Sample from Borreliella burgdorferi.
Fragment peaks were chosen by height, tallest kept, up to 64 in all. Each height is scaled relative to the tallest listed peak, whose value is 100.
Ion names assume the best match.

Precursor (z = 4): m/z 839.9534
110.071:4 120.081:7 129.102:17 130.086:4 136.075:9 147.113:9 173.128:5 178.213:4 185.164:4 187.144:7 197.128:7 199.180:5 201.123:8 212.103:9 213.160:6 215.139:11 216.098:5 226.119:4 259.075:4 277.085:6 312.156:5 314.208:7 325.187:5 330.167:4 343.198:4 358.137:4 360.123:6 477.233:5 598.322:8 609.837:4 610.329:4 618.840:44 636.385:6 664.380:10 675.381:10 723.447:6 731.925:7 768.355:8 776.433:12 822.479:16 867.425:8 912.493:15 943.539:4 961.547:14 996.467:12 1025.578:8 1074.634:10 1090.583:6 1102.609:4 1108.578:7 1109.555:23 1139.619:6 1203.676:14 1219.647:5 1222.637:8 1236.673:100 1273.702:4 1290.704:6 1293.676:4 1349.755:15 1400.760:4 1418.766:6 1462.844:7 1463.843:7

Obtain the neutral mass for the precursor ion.
It comes to 3355.784 Da, via (m/z − 1.00728) × 4.

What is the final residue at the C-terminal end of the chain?
Lysine, K.

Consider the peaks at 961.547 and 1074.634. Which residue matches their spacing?
The difference is 113.087, which corresponds to leucine or isoleucine (L/I), residue mass 113.084.

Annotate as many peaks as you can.
imm(H) = 110.071, y1-H2O = 129.102, y1-NH3 = 130.086, y1 = 147.113, internal-SI-CO = 173.128, internal-VI-CO = 185.164, a2 = 187.144, b2-H2O = 197.128, internal-SI = 201.123, internal-PN = 212.103, internal-VI = 213.160, b2 = 215.139, internal-SQ = 216.098, internal-PQ = 226.119, internal-M(+15.99)E-H2O = 259.075, internal-M(+15.99)E = 277.085, internal-LES-H2O = 312.156, internal-SIL = 314.208, b4-H2O = 325.187, internal-LES = 330.167, b4 = 343.198, y5 = 598.322, y11-H2O^2 = 609.837, y11-NH3^2 = 610.329, y11^2 = 618.840, a7 = 636.385, b7 = 664.380, y12^2 = 675.381, y13^2 = 731.925, y8 = 912.493, b10-H2O = 943.539, b10 = 961.547, y9 = 1025.578, b11 = 1074.634, y10 = 1139.619, b12 = 1203.676, y11-NH3 = 1219.647, y11 = 1236.673, b13 = 1290.704, b25-NH3^2 = 1293.676, y12 = 1349.755, b14-H2O = 1400.760, b14 = 1418.766, y13 = 1462.844, y13+i = 1463.843

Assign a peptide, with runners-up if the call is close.
1) ITAGIAHPSILESQM(+15.99)ETVIIPNLGTRPPQEK [99%]

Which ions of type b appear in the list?
b2, b4, b7, b10, b11, b12, b13 and b14.

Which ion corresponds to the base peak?
m/z 1236.673: y11, the last 11 residues (PNLGTRPPQEK), charge 1+.